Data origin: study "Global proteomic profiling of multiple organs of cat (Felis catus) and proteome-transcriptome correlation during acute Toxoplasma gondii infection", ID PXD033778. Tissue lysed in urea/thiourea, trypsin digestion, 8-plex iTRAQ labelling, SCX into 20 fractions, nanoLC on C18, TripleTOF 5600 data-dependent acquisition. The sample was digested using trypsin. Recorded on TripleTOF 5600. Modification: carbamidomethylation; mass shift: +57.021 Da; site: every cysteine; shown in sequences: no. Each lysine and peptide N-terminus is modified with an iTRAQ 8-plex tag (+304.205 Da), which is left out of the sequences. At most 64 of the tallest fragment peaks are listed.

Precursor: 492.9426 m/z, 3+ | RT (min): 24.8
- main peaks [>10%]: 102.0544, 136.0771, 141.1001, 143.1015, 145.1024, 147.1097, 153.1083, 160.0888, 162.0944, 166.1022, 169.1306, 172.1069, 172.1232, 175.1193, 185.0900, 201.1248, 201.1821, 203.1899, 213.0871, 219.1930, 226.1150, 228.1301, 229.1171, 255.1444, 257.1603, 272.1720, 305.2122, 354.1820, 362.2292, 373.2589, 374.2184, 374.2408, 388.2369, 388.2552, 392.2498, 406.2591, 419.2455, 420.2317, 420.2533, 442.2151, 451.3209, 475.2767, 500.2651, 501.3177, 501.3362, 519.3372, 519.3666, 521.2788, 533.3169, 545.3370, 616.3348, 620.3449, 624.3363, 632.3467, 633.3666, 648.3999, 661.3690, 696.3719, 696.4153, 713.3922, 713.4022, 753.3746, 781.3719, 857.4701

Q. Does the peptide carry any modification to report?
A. The answer is no.

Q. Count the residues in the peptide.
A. 10 residues in total.

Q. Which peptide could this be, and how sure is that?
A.
* DLSPQQMVVR (0.99)

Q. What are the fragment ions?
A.
m/z 175.1193: y1
m/z 257.1603: y2-17
m/z 373.2589: y3
m/z 392.2498: a1
m/z 420.2317: b1
m/z 533.3169: b2
m/z 620.3449: b3
m/z 632.3467: y5
m/z 857.4701: y7

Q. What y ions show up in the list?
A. y1, y3, y5 and y7.

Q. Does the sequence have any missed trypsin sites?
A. None.

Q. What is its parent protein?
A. histidine--tRNA ligase (HARS2, A0ABI8ABX6), residues 65 to 74.